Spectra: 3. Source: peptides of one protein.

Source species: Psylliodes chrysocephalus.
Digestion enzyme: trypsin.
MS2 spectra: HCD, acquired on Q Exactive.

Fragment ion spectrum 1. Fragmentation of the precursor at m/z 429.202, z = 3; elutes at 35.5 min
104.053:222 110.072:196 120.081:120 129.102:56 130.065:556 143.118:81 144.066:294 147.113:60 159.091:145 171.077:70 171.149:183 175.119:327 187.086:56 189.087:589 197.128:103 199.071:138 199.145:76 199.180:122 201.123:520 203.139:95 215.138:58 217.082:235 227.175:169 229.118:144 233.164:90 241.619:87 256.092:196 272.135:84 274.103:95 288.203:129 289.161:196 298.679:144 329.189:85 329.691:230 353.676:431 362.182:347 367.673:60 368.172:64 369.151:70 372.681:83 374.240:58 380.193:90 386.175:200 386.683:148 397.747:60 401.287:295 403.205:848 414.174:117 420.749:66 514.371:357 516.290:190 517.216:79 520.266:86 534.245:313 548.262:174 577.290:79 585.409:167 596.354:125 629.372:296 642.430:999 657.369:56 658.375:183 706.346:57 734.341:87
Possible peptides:
* ELHWWMNNR: confident, 99%
Explained peaks:
104.053 222 imm M
110.072 196 imm H
120.081 120 ?
129.102 56 ?
130.065 556 ?
143.118 81 ?
144.066 294 ?
147.113 60 ?
159.091 145 imm W
171.077 70 ?
171.149 183 ?
175.119 327 y1
187.086 56 ?
189.087 589 ?
197.128 103 ?
199.071 138 ?
199.145 76 ?
199.180 122 ?
201.123 520 ?
203.139 95 ?
215.138 58 a2
217.082 235 ?
227.175 169 ?
229.118 144 ?
233.164 90 ?
241.619 87 ?
256.092 196 ?
272.135 84 y2-NH3
274.103 95 ?
288.203 129 ?
289.161 196 y2
298.679 144 ?
329.189 85 ?
329.691 230 ?
353.676 431 ?
362.182 347 b3-H2O
367.673 60 b5-H2O^2
368.172 64 ?
369.151 70 ?
372.681 83 ?
374.240 58 ?
380.193 90 b3
386.175 200 y3-NH3
386.683 148 ?
397.747 60 ?
401.287 295 ?
403.205 848 y3
414.174 117 ?
420.749 66 ?
514.371 357 ?
516.290 190 ?
517.216 79 y4-NH3
520.266 86 ?
534.245 313 y4
548.262 174 b4-H2O
577.290 79 ?
585.409 167 ?
596.354 125 ?
629.372 296 ?
642.430 999 ?
657.369 56 ?
658.375 183 ?
706.346 57 ?
734.341 87 b5-H2O

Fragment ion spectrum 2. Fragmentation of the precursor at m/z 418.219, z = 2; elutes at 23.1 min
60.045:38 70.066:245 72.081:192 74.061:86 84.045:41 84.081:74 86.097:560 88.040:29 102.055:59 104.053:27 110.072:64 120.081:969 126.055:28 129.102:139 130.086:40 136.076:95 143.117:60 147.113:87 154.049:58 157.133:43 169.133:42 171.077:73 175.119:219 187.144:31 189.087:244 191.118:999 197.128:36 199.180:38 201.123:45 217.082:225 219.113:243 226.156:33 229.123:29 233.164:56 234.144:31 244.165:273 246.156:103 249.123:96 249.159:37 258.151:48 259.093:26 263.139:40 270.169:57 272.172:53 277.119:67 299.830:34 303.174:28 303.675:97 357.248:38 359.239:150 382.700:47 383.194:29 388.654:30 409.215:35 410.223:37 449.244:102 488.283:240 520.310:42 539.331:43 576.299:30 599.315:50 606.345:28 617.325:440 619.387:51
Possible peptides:
* AFEELAR: confident, 99%
Explained peaks:
60.045 38 ?
70.066 245 ?
72.081 192 ?
74.061 86 ?
84.045 41 imm E-H2O
84.081 74 ?
86.097 560 imm L/I
88.040 29 ?
102.055 59 imm E
104.053 27 ?
110.072 64 ?
120.081 969 imm F
126.055 28 ?
129.102 139 ?
130.086 40 ?
136.076 95 ?
143.117 60 ?
147.113 87 ?
154.049 58 ?
157.133 43 ?
169.133 42 ?
171.077 73 ?
175.119 219 y1
187.144 31 ?
189.087 244 ?
191.118 999 a2
197.128 36 ?
199.180 38 ?
201.123 45 ?
217.082 225 ?
219.113 243 b2
226.156 33 ?
229.123 29 ?
233.164 56 ?
234.144 31 ?
244.165 273 ?
246.156 103 y2
249.123 96 internal FE-CO
249.159 37 ?
258.151 48 ?
259.093 26 internal EE
263.139 40 ?
270.169 57 ?
272.172 53 ?
277.119 67 internal FE
299.830 34 ?
303.174 28 ?
303.675 97 ?
357.248 38 ?
359.239 150 y3
382.700 47 y6^2
383.194 29 ?
388.654 30 ?
409.215 35 parent-H2O^2
410.223 37 ?
449.244 102 ?
488.283 240 y4
520.310 42 ?
539.331 43 ?
576.299 30 ?
599.315 50 y5-H2O
606.345 28 ?
617.325 440 y5
619.387 51 ?

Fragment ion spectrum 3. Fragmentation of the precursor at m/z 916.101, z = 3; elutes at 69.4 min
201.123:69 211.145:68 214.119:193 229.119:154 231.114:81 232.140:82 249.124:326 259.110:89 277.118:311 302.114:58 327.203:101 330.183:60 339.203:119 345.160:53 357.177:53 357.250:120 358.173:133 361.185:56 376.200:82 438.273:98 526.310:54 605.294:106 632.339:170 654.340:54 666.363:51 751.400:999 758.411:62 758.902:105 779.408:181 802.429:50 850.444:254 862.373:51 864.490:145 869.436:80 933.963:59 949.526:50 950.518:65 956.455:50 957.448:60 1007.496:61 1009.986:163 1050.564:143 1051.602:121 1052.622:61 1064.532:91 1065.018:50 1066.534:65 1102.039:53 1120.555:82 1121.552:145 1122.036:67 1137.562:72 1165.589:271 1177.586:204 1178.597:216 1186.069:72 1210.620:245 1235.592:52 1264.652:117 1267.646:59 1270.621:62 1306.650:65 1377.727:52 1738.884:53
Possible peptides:
* EFVENNFESSGELVDWIPTDYKK: confident, 99%
Explained peaks:
201.123 69 internal VE-CO
211.145 68 internal IP
214.119 193 ?
229.119 154 internal VE
231.114 81 ?
232.140 82 ?
249.124 326 a2
259.110 89 b2-H2O
277.118 311 b2
302.114 58 internal DW
327.203 101 ?
330.183 60 ?
339.203 119 ?
345.160 53 ?
357.177 53 ?
357.250 120 ?
358.173 133 b3-H2O
361.185 56 ?
376.200 82 y6^2
438.273 98 y3
526.310 54 ?
605.294 106 internal PTDYK
632.339 170 ?
654.340 54 y5
666.363 51 ?
751.400 999 y6
758.411 62 ?
758.902 105 ?
779.408 181 ?
802.429 50 ?
850.444 254 ?
862.373 51 b7-H2O
864.490 145 y7
869.436 80 y15^2
933.963 59 y16^2
949.526 50 ?
950.518 65 ?
956.455 50 ?
957.448 60 ?
1007.496 61 y17^2
1009.986 163 ?
1050.564 143 y8
1051.602 121 ?
1052.622 61 ?
1064.532 91 y18^2
1065.018 50 ?
1066.534 65 ?
1102.039 53 ?
1120.555 82 ?
1121.552 145 y19^2
1122.036 67 ?
1137.562 72 ?
1165.589 271 y9
1177.586 204 ?
1178.597 216 ?
1186.069 72 y20^2
1210.620 245 ?
1235.592 52 y21^2
1264.652 117 y10
1267.646 59 ?
1270.621 62 ?
1306.650 65 ?
1377.727 52 y11
1738.884 53 ?

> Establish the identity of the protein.
Trehalase (PSYICH_LOCUS11942, A0A9P0D8G7).

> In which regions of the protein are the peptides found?
EFVENNFESSGELVDWIPTDYKK (86-108), ELHWWMNNR (251-259), AFEELAR (355-361).

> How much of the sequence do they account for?
39 of 575 residues, which is 7%.